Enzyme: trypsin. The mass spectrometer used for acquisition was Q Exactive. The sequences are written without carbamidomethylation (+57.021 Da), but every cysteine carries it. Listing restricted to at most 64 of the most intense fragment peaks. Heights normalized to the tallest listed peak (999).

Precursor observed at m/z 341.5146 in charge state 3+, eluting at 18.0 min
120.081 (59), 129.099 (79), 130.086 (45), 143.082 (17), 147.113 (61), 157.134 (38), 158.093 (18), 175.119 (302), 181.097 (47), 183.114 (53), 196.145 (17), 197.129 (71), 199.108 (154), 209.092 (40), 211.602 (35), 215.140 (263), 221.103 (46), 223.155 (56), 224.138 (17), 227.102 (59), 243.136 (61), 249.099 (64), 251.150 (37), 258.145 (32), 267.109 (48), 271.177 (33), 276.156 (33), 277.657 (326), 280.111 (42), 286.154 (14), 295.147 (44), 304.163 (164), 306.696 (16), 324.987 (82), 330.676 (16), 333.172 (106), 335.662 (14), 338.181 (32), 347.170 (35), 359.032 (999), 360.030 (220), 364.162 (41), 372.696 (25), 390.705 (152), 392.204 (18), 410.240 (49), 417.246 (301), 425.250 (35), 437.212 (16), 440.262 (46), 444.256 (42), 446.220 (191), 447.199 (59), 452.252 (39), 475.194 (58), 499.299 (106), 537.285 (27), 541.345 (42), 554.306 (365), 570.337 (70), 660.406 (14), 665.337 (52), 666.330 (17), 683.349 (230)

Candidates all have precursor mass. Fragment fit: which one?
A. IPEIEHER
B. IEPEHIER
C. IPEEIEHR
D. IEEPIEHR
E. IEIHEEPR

B

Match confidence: 99%
What each peak is: 158.093 y1-NH3; 175.119 y1; 199.108 internal EP-CO; 209.092 internal EP-H2O; 215.140 a2; 223.155 internal HI-CO; 227.102 internal EP; 243.136 b2; 249.099 internal EH-H2O; 251.150 internal HI; 267.109 internal EH; 277.657 y4²⁺; 286.154 y2-H2O; 304.163 y2; 333.172 y5-H2O²⁺; 364.162 internal PEH; 390.705 y6²⁺; 417.246 y3; 446.220 y7-H2O²⁺; 537.285 y4-NH3; 554.306 y4; 665.337 y5-H2O; 683.349 y5